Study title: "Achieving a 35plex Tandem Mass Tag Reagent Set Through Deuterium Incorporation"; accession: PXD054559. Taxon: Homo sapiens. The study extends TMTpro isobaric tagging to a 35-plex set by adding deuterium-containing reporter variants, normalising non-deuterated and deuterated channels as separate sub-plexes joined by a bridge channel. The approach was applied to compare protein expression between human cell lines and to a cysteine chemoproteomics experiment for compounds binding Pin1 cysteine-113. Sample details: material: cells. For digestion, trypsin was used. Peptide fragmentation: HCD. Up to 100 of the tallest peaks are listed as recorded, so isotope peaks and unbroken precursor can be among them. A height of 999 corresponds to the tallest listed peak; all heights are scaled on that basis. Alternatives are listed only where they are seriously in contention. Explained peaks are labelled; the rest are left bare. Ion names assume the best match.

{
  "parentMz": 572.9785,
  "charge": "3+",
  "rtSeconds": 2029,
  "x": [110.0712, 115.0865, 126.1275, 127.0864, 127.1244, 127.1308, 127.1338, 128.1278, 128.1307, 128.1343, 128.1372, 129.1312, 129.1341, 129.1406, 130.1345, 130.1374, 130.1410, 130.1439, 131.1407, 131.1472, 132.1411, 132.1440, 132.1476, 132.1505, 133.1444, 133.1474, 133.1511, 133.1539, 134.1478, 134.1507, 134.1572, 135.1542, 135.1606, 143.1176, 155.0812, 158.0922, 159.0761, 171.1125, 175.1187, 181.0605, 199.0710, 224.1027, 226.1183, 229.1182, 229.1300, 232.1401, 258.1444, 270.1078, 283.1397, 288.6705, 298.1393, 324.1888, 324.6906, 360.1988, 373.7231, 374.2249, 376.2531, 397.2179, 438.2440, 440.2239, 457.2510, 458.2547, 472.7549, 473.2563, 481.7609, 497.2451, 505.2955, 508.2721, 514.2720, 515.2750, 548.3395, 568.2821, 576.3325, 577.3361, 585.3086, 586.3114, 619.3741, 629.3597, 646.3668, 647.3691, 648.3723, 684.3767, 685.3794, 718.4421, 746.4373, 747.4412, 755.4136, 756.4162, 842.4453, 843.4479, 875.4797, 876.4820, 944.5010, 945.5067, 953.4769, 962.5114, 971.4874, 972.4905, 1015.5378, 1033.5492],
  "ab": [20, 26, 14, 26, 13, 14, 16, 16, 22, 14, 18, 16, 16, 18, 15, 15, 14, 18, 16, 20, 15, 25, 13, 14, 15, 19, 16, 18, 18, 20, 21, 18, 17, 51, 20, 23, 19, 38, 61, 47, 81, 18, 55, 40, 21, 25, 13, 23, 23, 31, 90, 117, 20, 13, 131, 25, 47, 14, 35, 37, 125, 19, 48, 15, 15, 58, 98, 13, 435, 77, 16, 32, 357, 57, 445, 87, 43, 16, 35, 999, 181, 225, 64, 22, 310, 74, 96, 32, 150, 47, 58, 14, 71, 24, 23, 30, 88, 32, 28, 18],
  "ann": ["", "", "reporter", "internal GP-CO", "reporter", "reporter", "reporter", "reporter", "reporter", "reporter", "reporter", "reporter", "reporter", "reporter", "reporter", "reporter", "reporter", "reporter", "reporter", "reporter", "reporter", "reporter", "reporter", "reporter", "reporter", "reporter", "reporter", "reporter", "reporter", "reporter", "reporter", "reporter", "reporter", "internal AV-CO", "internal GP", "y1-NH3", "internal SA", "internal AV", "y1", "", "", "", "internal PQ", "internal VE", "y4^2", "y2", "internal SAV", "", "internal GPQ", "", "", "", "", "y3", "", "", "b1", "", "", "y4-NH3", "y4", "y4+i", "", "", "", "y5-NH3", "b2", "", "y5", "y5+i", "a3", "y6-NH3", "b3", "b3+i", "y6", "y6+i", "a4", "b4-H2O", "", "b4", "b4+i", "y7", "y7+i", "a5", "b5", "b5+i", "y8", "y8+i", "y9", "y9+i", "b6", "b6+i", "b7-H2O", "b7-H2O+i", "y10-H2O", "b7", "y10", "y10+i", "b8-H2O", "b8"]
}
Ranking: {"(+304.21)-AEAAVESAVAGPQGR": 0.99}
Elemental formula: C66[13C]7H122N20[15N]2O25
Calculated mass: 1715.9127 Da
Precursor mass error: +0.6 ppm
Intensity explained: 87%
Bonds covered: 14 of 14
Protein match: Sedoheptulokinase (SHPK, Q9UHJ6)
Location: 44-58
Precursor neutral mass: 1715.914 Da